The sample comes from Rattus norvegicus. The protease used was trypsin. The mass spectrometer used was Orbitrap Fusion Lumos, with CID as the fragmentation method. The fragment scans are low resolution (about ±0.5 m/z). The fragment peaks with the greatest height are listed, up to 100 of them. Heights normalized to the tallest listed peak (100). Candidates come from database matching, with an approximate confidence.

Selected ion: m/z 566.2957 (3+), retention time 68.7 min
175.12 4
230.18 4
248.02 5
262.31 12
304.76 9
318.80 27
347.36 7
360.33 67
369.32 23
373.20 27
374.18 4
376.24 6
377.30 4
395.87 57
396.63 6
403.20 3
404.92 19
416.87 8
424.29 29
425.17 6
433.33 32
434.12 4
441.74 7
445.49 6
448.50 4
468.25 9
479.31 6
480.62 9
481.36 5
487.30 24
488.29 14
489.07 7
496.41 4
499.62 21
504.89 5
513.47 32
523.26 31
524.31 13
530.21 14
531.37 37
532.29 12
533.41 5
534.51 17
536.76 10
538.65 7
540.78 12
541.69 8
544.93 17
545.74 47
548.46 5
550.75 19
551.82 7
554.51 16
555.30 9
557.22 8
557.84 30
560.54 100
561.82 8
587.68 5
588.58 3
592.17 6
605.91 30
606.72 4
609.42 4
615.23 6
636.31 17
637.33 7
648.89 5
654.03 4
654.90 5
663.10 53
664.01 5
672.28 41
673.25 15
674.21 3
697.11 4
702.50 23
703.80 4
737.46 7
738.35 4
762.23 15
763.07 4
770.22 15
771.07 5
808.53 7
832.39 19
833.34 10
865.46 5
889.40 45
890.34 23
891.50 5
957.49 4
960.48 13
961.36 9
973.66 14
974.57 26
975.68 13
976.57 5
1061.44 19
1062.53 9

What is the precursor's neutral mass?
1695.865 Da; that is (m/z − 1.00728) times 3.

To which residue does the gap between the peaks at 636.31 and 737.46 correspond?
Gap: 101.15 | Match: threonine (T) | Residue mass: 101.05

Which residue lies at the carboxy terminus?
Arginine (R)

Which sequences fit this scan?
[TMT6plex]-GHVLTAGC[Carbamidomethyl]GQNPTR - 99%

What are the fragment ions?
175.12 = y1, 262.31 = b3^2, 318.80 = b4^2, 369.32 = b5^2, 373.20 = y3, 374.18 = y3 iso1, 404.92 = b6^2, 416.87 = y7^2, 424.29 = b2, 425.17 = b2 iso1, 433.33 = b7^2, 480.62 = y9^2, 487.30 = y4, 513.47 = b8^2, 523.26 = b3, 524.31 = b3 iso1, 531.37 = y10^2, 560.54 = prec-18^3, 605.91 = b10^2, 615.23 = y5, 636.31 = b4, 663.10 = b11^2, 672.28 = y6, 673.25 = y6 iso1, 702.50 = b12-18^2, 737.46 = b5, 738.35 = b5 iso1, 808.53 = b6, 832.39 = y7, 833.34 = y7 iso1, 865.46 = b7, 889.40 = y8, 890.34 = y8 iso1, 960.48 = y9, 961.36 = y9 iso1, 1061.44 = y10, 1062.53 = y10 iso1

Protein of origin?
Acetyl-CoA acetyltransferase, cytosolic (Acat2, Q5XI22), residues 58 to 71 (shared; other genes: 3).